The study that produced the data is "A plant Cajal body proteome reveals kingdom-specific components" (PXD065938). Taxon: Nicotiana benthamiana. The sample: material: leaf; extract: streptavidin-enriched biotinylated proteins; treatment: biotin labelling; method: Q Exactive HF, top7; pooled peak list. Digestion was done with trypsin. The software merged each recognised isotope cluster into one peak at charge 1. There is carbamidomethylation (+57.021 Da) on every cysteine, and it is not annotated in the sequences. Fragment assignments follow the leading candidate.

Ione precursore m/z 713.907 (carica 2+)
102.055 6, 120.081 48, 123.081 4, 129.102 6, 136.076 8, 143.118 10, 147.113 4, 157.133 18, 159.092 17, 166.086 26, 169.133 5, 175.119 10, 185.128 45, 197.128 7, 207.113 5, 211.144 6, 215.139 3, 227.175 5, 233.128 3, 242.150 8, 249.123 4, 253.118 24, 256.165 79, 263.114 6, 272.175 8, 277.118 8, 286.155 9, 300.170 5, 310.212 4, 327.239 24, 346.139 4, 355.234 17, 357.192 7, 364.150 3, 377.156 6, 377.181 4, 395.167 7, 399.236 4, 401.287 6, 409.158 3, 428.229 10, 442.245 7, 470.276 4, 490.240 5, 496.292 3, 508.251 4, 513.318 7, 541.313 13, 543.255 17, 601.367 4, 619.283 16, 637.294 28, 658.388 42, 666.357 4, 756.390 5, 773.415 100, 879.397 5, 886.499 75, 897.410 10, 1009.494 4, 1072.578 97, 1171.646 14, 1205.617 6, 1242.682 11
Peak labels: 175.119 = y1 | 401.287 = y3 | 601.367 = y5 | 658.388 = y6 | 773.415 = y7 | 886.499 = y8 | 1072.578 = y9 | 1171.646 = y10 | 1242.682 = y11 | 185.128 = b2 | 256.165 = b3 | 355.234 = b4 | 541.313 = b5 | 756.390 = y7-NH3 | 157.133 = a2 | 327.239 = a4 | 513.318 = a5 | 227.175 = int. LL | 242.150 = int. AAV | 272.175 = int. WL-CO | 286.155 = int. VW | 300.170 = int. WL | 357.192 = int. AVW | 399.236 = int. VWL | 428.229 = int. AAVW | 470.276 = int. AVWL | 102.055 = immonium E | 159.092 = immonium W
Proposed peptide: IAAVWLDGAELLR
Confidence: 98%
Calculated mass: 1425.7980 Da; Bond coverage: 9 of 12; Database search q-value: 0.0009; Measured neutral mass: 1425.799 Da; Order not shown by the fragments: I1-A2, A9-E10